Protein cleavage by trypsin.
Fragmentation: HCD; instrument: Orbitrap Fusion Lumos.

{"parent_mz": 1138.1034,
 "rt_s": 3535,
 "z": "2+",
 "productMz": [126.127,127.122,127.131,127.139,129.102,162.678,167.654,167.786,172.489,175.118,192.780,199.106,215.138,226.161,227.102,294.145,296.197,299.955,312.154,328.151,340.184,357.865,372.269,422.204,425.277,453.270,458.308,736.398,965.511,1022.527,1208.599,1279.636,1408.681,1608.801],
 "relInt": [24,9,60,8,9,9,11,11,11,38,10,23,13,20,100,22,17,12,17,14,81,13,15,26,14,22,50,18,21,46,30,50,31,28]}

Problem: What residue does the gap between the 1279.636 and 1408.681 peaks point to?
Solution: The residue mass of glutamate (E) is 129.043, which matches the gap of 129.045.

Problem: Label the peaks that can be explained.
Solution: 175.12 (y1); 215.14 (b2); 328.15 (int. TPE); 340.18 (int. PEL); 453.27 (int. PELL); 458.31 (y4); 736.40 (y6); 965.51 (y9); 1022.53 (y10); 1208.60 (y11); 1279.64 (y12); 1408.68 (y13); 1608.80 (y15)

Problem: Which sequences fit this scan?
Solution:
- LTPELLSLEAWGGATYDVALR: 98%

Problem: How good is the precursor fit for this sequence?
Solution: With a calculated m/z of 1138.1021, the error comes to +1.2 ppm.